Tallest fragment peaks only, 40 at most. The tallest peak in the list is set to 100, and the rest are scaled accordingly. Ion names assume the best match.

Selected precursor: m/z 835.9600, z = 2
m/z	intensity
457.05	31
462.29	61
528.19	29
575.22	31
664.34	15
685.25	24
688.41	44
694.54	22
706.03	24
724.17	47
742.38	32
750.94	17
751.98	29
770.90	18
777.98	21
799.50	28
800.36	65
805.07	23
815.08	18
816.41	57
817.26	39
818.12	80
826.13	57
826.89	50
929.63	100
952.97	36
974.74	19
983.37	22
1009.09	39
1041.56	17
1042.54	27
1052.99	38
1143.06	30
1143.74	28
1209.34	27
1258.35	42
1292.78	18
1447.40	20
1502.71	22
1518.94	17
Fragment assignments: 462.29: y4+, 528.19: b5+, 575.22: y5+, 688.41: y6+, 694.54: y12++, 742.38: b7+, 751.98: y13++, 799.50: y7-NH3+, 800.36: y14++, 816.41: y7+, 817.26: y7+ M+1, 929.63: y8+, 983.37: b9+, 1042.54: y9+, 1143.74: y10+, 1292.78: b12-H2O+, 1502.71: y13+, 1518.94: b14+
Ranked matches:
1. APDEDTLIQLLTHAK[Label:13C(6)], 99%
Mods: a heavy SILAC label on K15
Bonds covered: 11 of 14
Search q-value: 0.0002
Protein's organism: Mus musculus
Neutral mass: 1669.905 Da

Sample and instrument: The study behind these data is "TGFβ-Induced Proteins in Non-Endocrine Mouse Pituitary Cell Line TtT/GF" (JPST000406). Source species: Mus musculus. Sample conditions: strain: TtT/GF; material: cultured cells; silac mix: vehicle (light) and SB431542 TGFβ receptor I inhibitor (heavy); fraction: fraction 4. Proteins were cut into peptides with trypsin. Instrument of acquisition: LTQ Orbitrap. The fragment scans are low resolution (about ±0.5 m/z).